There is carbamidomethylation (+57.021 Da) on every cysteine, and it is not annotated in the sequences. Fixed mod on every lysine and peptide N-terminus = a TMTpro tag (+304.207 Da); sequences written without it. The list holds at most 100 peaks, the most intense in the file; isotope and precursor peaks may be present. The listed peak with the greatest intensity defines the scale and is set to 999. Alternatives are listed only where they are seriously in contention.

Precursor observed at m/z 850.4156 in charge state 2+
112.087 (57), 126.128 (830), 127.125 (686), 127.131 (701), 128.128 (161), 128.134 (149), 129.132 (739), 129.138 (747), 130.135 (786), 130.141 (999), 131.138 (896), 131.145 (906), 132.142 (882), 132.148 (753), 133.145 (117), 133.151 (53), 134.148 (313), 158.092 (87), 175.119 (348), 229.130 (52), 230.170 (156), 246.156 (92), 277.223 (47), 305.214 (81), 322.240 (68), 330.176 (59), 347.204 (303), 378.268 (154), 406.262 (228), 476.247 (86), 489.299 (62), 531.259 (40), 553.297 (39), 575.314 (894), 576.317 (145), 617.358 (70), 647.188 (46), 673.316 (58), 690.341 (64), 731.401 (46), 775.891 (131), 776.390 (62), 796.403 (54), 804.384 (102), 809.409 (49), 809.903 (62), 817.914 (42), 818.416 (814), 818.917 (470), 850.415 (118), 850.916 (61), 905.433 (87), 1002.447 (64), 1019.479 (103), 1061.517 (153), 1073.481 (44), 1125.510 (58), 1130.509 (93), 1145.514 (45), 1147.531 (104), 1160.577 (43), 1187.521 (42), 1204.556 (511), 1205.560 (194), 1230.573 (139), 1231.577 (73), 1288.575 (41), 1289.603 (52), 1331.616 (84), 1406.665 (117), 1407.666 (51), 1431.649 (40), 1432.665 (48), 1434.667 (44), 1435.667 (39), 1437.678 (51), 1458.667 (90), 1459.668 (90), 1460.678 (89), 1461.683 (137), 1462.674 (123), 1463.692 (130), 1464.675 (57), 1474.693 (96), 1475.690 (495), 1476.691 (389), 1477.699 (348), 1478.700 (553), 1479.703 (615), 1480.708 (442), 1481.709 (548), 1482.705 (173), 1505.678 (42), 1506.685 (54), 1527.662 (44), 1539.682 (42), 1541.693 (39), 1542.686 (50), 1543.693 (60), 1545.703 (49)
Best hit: TM(ox)QNTNDVETAR (0.99)
Molecular formula: C61[13C]7H115N19[15N]2O27S
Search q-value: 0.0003
Source protein: Catenin beta-1 (CTNNB1, P35222)
Location: 201-212
Neutral mass: 1698.817 Da
Residues whose order the peaks leave open: none
Matched peaks:
mz,ion
112.087,Imm-R-NH3
126.128,reporter
127.125,reporter
127.131,reporter
128.128,reporter
128.134,reporter
129.132,reporter
129.138,reporter
130.135,reporter
130.141,reporter
131.138,reporter
131.145,reporter
132.142,reporter
132.148,reporter
133.145,reporter
133.151,reporter
134.148,reporter
158.092,y1-NH3
175.119,y1
229.130,y2-NH3
246.156,y2
305.214,tag ion
330.176,y3-NH3
347.204,y3
378.268,a1
406.262,b1
476.247,y4
489.299,b2-CH4SO
553.297,b2
575.314,y5
576.317,y5 isotope
617.358,b3-CH4SO
673.316,y6-NH3
690.341,y6
731.401,b4-CH4SO
804.384,y7
818.416,p-CH4SO²⁺
818.917,p-CH4SO²⁺ isotope
850.415,p²⁺
850.916,p²⁺ isotope
905.433,y8
1002.447,y9-NH3
1019.479,y9
1061.517,b7-CH4SO
1125.510,b7
1130.509,y10-NH3
1147.531,y10
1230.573,y11-CH4SO
1231.577,y11-CH4SO isotope

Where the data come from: organism=Homo sapiens. Sample details: strain: PC3; fraction: 18. Proteins were subjected to digestion with trypsin. Fragment spectra were generated by HCD and measured on Q Exactive.